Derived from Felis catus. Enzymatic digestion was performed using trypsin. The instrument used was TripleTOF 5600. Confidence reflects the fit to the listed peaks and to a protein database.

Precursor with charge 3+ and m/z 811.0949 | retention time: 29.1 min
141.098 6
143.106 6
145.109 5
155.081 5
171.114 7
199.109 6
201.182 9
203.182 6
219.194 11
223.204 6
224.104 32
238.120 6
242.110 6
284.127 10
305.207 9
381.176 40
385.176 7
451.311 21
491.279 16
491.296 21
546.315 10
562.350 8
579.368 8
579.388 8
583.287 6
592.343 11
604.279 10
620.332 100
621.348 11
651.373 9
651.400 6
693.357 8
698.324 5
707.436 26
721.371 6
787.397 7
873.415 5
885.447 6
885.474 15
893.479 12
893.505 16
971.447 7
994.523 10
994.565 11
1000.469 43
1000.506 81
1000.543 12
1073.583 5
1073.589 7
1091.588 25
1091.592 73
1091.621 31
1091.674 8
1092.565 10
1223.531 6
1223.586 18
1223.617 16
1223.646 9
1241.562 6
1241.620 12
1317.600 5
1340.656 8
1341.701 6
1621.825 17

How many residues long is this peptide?
The peptide has 18 residues.

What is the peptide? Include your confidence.
[iTRAQ8plex]-WEPPADPGSVPTGEGAQK[iTRAQ8plex] (0.99)

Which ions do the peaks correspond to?
mz,ion
155.081,internal-PG
171.114,internal-PT-CO
199.109,internal-PT
381.176,internal-PPAD
451.311,y1
491.296,b1
562.350,y2-NH3
579.368,y2
592.343,a2
620.332,b2
707.436,y4
885.474,b5
893.505,y6
994.565,y7
1000.506,b6
1073.589,y8-H2O
1091.592,y8
1223.586,b9-H2O
1241.620,b9
1340.656,b10

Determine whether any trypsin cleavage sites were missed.
Zero missed sites.

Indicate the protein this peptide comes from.
Xin actin binding repeat containing 1 (XIRP1, A0ABI7WV60), residues 950 to 967.